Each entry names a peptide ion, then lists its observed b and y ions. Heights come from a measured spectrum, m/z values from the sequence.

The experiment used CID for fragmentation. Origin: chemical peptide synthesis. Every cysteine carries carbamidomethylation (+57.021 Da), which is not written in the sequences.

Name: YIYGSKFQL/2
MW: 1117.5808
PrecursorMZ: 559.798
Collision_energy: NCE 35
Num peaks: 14
277.155 330 b2
407.229 10 y3
421.724 80 y7++
440.218 80 b3
494.250 190 b8++
497.239 20 b4
535.324 30 y4
584.271 20 b5
622.356 50 y5
679.377 180 y6
712.366 40 b6
842.441 999 y7
859.435 30 b7
987.493 60 b8

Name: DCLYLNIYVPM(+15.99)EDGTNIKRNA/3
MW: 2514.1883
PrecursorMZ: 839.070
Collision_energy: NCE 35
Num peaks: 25
276.065 50 b2
389.149 120 b3
437.249 30 y8++
552.212 100 b4
601.378 10 y5
665.296 120 b5
681.328 360 y12++
715.421 10 y6
730.862 180 y13++
779.339 50 b6
812.393 999 y14++
816.469 20 y7
868.935 280 y15++
873.490 40 y8
892.423 190 b7
925.957 879 y16++
982.499 949 y17++
988.517 20 y9
1055.487 80 b8
1064.031 989 y18++
1078.506 10 b18++
1120.573 519 y19++
1154.555 80 b9
1156.556 20 b19++
1361.648 20 y12

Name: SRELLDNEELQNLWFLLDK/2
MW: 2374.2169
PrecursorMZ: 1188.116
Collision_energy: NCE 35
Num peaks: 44
373.183 40 b3
375.224 120 y3
486.267 60 b4
488.308 210 y4
543.757 30 b9++
599.351 130 b5
600.299 70 b10++
635.376 290 y5
645.366 30 y10++
664.328 20 b11++
714.378 999 b6
721.350 50 b12++
774.409 20 y12++
777.892 90 b13++
821.456 340 y6
828.421 70 b7
831.430 60 y13++
870.931 240 b14++
888.944 60 y14++
934.540 150 y7
944.465 280 b15++
945.486 120 y15++
957.464 190 b8
1001.007 100 b16++
1002.028 150 y16++
1048.583 220 y8
1057.549 210 b17++
1066.549 40 y17++
1086.506 330 b9
1115.063 60 b18++
1144.600 150 y18++
1176.641 60 y9
1199.590 130 b10
1289.725 120 y10
1327.649 250 b11
1418.768 70 y11
1441.692 210 b12
1547.810 40 y12
1554.776 450 b13
1661.853 470 y13
1740.855 310 b14
1776.880 50 y14
1887.924 180 b15
1889.964 170 y15

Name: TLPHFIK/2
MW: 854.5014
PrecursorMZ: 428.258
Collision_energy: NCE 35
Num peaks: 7
215.139 240 b2
312.192 10 b3
321.192 470 y5++
407.265 10 y3
544.324 10 y4
641.377 999 y5
709.403 10 b6

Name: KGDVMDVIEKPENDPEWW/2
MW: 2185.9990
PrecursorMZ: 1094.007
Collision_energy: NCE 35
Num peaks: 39
391.176 110 y2
400.219 20 b4
531.260 70 b5
600.770 30 y9++
617.272 589 y4
646.286 210 b6
665.291 10 y10++
721.833 10 y11++
728.361 20 b13++
732.299 30 y5
745.355 250 b7
771.367 20 y12++
785.875 70 b14++
828.881 30 y13++
834.401 40 b15++
846.342 60 y6
858.439 370 b8
894.401 10 y14++
898.922 260 b16++
943.935 10 y15++
975.384 40 y7
987.482 500 b9
991.962 679 b17++
1001.449 40 y16++
1029.959 589 y17++
1072.437 749 y8
1115.577 519 b10
1200.532 310 y9
1212.629 10 b11
1329.575 220 y10
1341.672 130 b12
1442.659 290 y11
1455.715 80 b13
1541.727 200 y12
1570.742 999 b14
1656.754 60 y13
1787.795 30 y14
1796.837 60 b16
1886.863 40 y15

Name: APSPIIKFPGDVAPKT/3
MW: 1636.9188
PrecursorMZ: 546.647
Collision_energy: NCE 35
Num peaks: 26
169.097 25 b2
256.129 86 b3
345.213 49 y3
392.714 111 y8++
416.250 37 y4
427.760 25 b8++
466.266 49 b5
515.319 62 y5
530.295 49 y10++
562.311 37 b11++
579.350 37 b6
586.837 123 y11++
611.845 37 b12++
630.346 12 y6
643.379 111 y12++
647.364 86 b13++
687.367 37 y7
691.906 999 y13++
695.890 12 b14++
707.445 25 b7
735.422 826 y14++
759.938 86 b15++
783.948 37 y15++
784.420 99 y8
854.513 37 b8
931.488 37 y9

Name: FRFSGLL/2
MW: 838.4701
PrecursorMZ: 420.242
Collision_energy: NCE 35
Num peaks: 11
132.102 200 y1
245.186 40 y2
302.207 20 y3
304.177 60 b2
354.695 230 b6++
389.239 10 y4
451.245 10 b3
536.308 60 y5
538.277 50 b4
595.299 60 b5
708.383 999 b6